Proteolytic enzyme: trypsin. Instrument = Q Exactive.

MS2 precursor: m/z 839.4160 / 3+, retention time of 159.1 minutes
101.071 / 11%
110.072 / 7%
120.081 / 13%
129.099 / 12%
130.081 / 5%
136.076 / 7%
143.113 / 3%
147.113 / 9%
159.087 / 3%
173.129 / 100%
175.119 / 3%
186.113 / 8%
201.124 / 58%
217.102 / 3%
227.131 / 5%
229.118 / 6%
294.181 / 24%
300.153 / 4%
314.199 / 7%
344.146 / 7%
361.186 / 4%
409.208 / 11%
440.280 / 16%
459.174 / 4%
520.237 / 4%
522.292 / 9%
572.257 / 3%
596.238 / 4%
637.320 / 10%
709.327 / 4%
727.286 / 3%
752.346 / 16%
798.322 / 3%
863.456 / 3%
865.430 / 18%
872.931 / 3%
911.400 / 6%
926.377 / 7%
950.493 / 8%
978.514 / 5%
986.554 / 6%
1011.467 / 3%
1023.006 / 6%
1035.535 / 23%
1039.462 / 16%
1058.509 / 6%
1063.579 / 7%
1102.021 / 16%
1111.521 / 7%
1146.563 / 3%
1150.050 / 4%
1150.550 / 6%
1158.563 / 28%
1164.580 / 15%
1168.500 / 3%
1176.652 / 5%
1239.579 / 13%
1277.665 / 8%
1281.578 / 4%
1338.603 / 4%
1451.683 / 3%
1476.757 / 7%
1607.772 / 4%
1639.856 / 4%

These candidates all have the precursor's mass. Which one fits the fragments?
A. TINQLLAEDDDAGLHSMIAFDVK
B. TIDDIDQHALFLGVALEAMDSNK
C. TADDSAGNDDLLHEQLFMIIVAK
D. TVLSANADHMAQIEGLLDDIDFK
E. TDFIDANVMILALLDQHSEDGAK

Which one? D, TVLSANADHMAQIEGLLDDIDFK. Matched b and y ions per candidate: 1 for A, 1 for B, 3 for C, 19 for D and 2 for E.

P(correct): 99%
Fragment assignments:
ion	m/z
immonium Q	101.071
immonium H	110.072
immonium F	120.081
y1	147.113
a2	173.129
b2	201.124
int. LD	229.118
y2	294.181
int. IEG	300.153
int. LDD	344.146
y3	409.208
int. DDID	459.174
y4	522.292
y5	637.320
y6	752.346
y7	865.430
y15++	872.931
y8	978.514
y9	1035.535
y19++	1058.509
y20++	1102.021
b11	1111.521
y10-H2O	1146.563
y21-NH3++	1150.050
y21-NH3++ 13C	1150.550
y21++	1158.563
y10	1164.580
b12	1239.579
y11	1277.665
y13	1476.757